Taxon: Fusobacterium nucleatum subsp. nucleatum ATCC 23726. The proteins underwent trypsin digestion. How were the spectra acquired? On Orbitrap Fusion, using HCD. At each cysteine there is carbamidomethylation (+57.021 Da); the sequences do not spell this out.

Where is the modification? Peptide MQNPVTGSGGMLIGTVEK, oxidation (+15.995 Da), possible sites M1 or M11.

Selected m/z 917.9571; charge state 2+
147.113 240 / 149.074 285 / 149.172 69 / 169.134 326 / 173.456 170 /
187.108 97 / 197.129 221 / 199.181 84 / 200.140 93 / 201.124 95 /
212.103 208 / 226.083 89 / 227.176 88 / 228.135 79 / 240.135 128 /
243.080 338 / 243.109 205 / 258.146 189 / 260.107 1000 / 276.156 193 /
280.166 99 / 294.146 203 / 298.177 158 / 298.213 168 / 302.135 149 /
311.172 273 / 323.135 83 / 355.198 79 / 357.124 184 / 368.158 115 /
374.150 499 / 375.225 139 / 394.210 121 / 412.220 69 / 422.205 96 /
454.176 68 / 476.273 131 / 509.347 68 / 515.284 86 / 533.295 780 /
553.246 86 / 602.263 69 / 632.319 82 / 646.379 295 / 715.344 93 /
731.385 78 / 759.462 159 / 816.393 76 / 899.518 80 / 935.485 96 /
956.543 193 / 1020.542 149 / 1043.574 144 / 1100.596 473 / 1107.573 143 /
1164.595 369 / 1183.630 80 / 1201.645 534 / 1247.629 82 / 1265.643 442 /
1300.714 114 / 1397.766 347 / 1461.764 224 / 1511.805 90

The site is M11, that is, MQNPVTGSGGM(ox)LIGTVEK. A fit to b2 at 260.107, b3 at 374.150 and y13 at 1265.643 is obtained with M11 and not with M1.

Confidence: confident
Peak labels: {"260.107": "b2", "533.295": "y5", "1201.645": "y13-CH4SO", "374.150": "b3", "1100.596": "y12-CH4SO", "1265.643": "y13", "1164.595": "y12", "1397.766": "y15-CH4SO", "243.080": "b2-NH3", "169.134": "internal PV-CO", "646.379": "y6", "311.172": "internal NPV", "147.113": "y1", "1461.764": "y15", "197.129": "internal PV", "212.103": "internal NP", "243.109": "internal QN", "276.156": "y2", "956.543": "y10-CH4SO", "258.146": "y2-H2O", "357.124": "b3-NH3", "759.462": "y7", "298.177": "internal PVT", "1020.542": "y10", "1043.574": "y11-CH4SO", "1107.573": "y11", "375.225": "y3", "476.273": "y4", "1300.714": "y14-CH4SO", "280.166": "internal PVT-H2O", "201.124": "internal VT", "1511.805": "y16-CH4SO", "227.176": "internal LI", "553.246": "b5-NH3", "515.284": "y5-H2O", "199.181": "internal LI-CO", "1247.629": "y13-H2O", "899.518": "y9-CH4SO", "355.198": "internal PVTG", "731.385": "y15²⁺", "412.220": "internal NPVT", "454.176": "b4-NH3"}